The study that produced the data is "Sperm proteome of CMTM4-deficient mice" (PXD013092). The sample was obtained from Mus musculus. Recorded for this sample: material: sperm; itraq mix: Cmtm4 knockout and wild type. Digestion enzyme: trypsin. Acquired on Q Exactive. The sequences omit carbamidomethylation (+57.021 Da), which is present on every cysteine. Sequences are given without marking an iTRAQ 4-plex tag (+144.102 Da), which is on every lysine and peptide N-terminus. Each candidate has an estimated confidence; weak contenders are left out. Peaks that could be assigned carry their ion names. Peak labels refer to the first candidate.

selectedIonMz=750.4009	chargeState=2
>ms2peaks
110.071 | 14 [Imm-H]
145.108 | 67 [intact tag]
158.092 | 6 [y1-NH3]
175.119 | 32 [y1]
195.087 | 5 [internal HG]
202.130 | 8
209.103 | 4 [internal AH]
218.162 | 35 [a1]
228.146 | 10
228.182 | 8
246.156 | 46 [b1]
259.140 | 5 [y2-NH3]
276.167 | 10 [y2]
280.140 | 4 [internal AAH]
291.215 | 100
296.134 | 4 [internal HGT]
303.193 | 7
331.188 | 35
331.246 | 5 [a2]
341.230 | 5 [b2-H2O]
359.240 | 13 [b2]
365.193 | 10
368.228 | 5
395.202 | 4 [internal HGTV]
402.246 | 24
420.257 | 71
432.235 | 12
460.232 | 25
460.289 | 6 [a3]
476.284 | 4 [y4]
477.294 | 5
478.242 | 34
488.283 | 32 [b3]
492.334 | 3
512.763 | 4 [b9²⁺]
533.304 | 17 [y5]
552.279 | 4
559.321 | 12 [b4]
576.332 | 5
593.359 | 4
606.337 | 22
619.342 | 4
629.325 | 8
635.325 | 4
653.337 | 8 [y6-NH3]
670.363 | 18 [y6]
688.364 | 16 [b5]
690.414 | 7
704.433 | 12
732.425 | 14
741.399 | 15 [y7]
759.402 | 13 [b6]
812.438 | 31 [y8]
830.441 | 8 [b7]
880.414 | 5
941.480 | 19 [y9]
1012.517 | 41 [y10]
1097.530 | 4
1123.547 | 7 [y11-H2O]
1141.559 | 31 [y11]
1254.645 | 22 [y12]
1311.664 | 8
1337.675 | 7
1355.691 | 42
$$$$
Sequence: TIEAEAAHGTVTR [very high, 99%]
Chemical formula: C60[13C]3H106N19[15N]O22 | Theoretical neutral mass: 1498.7862 Da | Matched intensity: 53% | Bonds covered: 11 of 12